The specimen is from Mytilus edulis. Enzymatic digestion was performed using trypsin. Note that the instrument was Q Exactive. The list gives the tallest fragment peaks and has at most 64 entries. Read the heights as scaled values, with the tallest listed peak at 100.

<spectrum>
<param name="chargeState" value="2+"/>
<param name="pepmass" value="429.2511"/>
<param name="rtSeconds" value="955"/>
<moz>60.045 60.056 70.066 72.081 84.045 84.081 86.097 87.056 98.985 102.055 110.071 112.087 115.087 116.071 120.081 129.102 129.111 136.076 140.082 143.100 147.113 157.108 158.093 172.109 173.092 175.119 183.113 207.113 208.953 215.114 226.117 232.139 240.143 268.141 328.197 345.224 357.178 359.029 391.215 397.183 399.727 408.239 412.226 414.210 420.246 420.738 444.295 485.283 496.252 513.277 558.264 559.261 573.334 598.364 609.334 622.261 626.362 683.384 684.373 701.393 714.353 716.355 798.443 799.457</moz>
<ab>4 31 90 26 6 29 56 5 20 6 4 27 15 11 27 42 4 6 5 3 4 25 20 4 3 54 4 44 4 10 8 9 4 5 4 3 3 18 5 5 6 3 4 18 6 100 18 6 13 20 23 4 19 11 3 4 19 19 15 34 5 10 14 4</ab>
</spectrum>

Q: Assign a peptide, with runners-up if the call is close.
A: RQEVLGR
Assignment confidence: 99%
Alternatives: none close

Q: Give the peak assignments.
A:
175.119,y1
232.139,y2
345.224,y3
444.295,y4
573.334,y5
701.393,y6
414.210,b3
513.277,b4
626.362,b5
683.384,b6
157.108,y1-H2O
158.093,y1-NH3
215.114,y2-NH3
328.197,y3-NH3
684.373,y6-NH3
268.141,b2-NH3
397.183,b3-NH3
496.252,b4-NH3
609.334,b5-NH3
129.111,a1
485.283,a4
598.364,a5
420.246,parent-H2O^2
420.738,parent-NH3^2
357.178,QEV internal
72.081,Imm-V
84.045,Imm-E-H2O
86.097,Imm-L/I
102.055,Imm-E
112.087,Imm-R-NH3

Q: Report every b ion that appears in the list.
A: b3, b4, b5 and b6.